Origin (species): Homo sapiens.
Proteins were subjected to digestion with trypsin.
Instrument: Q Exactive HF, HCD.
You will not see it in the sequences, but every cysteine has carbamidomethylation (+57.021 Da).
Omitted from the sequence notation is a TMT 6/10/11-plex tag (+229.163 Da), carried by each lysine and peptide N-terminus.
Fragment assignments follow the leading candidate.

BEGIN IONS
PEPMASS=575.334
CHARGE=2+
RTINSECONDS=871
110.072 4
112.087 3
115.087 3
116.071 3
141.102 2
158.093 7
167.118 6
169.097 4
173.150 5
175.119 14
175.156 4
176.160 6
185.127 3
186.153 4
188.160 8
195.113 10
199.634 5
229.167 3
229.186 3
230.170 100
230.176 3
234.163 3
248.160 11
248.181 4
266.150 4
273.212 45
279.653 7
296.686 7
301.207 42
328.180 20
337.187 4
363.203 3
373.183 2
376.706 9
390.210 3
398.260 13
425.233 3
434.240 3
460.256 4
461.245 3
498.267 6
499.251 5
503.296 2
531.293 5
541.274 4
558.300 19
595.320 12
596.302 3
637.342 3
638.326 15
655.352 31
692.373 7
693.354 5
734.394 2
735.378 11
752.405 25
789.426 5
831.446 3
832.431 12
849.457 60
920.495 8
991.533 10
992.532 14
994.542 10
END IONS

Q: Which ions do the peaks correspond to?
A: y1 +R = 175.119; y4 +AGS = 390.210; y5 +A = 461.245; y6 +P = 558.300; y6++ = 279.653; y7 +P = 655.352; y7++ = 328.180; y8 +P = 752.405; y8++ = 376.706; y9 +P = 849.457; y9++ = 425.233; b1 +A = 301.207; b2 +P = 398.260; y1-NH3 = 158.093; y4-NH3 = 373.183; y6-NH3 = 541.274; y7-H2O = 637.342; y7-NH3 = 638.326; y8-H2O = 734.394; y8-NH3 = 735.378; y9-H2O = 831.446; y9-NH3 = 832.431; a1 = 273.212; internal PA-CO = 141.102; internal PP-CO = 167.118; internal PA = 169.097; internal PP = 195.113; internal PPA = 266.150; internal PPAA = 337.187; internal PPPA = 363.203; internal PPPAA = 434.240; internal PPPPA = 460.256; internal PPPPAA = 531.293; immonium R-NH3 = 112.087; tag ion = 230.170

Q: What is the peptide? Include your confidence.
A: APPPPAAGSR, confident, 99%

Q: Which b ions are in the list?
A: b1 and b2.

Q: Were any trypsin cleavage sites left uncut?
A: None were missed.

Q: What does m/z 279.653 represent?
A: m/z 279.653, ion y6++, the last 6 residues (PAAGSR), charge 2+.

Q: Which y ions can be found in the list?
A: y1, y4, y5, y6, y7, y8 and y9.